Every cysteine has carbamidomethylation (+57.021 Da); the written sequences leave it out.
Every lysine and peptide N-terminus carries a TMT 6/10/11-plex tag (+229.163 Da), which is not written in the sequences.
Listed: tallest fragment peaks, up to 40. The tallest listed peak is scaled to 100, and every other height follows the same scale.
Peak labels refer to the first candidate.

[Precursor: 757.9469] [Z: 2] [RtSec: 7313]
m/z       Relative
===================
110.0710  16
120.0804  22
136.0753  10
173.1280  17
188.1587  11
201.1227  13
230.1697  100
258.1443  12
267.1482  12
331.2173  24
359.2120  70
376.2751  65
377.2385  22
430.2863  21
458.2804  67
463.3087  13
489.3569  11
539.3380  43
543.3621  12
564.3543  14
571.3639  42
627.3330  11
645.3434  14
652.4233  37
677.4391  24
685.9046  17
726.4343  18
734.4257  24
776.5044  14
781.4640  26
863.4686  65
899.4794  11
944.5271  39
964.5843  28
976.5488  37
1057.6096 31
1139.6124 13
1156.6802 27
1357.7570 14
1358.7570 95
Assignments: imm(Y) at 136.0753 | cleaved tag at 230.1697 | a1 at 331.2173 | b1 at 359.2120 | y1 at 376.2751 | a2 at 430.2863 | b2 at 458.2804 | y2 at 539.3380 | b3 at 571.3639 | y3 at 652.4233 | b4 at 734.4257 | y4 at 781.4640 | b5 at 863.4686 | y5 at 944.5271 | b6 at 976.5488 | y6 at 1057.6096 | b7 at 1139.6124 | y7 at 1156.6802
Sequence: EVLYELYK
Confidence: 99%
Molecular formula: C67[13C]8H117N11[15N]2O19; Monoisotopic mass: 1513.8798 Da; Precursor mass error: -0.3 ppm; Cleavages seen: 7 of 7; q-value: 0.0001; Protein's organism: Felis catus; Measured neutral mass: 1513.879 Da; Residues the ladder does not order: none

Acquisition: Biological source: Felis catus. Sample conditions: material: kidney medulla. Protease: trypsin. The instrument was Orbitrap Fusion Lumos.